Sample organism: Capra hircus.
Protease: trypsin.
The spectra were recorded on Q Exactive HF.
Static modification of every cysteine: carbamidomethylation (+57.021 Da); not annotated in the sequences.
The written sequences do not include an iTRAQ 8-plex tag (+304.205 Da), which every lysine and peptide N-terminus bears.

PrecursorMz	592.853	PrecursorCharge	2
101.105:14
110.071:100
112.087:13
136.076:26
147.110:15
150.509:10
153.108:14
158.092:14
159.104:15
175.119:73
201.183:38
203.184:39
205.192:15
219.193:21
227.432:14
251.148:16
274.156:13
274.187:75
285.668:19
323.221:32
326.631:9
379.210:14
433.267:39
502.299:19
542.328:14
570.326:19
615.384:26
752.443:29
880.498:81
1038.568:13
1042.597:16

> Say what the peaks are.
110.071 is H immonium; 112.087 is R-NH3 immonium; 158.092 is y1-NH3; 175.119 is y1; 251.148 is internal HL; 274.187 is y2; 433.267 is b1; 502.299 is y4; 542.328 is a2; 570.326 is b2; 615.384 is y5; 752.443 is y6

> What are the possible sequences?
* QHLVEVR, 0.95